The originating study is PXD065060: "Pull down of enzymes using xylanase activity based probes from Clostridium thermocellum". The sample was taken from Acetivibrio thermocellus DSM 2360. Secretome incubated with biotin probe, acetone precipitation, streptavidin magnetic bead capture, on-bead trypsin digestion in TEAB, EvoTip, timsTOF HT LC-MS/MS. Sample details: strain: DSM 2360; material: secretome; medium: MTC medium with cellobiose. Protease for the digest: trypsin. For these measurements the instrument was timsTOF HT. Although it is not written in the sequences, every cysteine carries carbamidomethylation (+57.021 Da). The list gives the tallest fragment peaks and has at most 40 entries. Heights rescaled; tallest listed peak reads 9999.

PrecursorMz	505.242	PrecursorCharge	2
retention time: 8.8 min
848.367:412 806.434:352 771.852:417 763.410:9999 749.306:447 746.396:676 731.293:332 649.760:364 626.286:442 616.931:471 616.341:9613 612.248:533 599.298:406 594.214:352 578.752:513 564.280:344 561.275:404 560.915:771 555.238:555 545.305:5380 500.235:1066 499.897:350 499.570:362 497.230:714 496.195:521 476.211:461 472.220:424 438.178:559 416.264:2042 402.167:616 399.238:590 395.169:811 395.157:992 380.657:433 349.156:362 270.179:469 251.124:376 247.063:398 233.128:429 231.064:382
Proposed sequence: N(deam)MFAEIQR
Match confidence: secure, 98%
Mods: deamidation on N1
Molecular formula: C43H68N12O14S
Calculated monoisotopic mass: 1008.4699 Da
Backbone bonds with an ion: 4 of 7
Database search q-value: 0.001
From protein: Beta-xylanase (Cthe_0912, A3DDW7)
Residues whose order the peaks leave open: N1-M2, I6-R8
Labelled peaks:
763.410 y6
616.341 y5
545.305 y4
416.264 y3
399.238 y3-NH3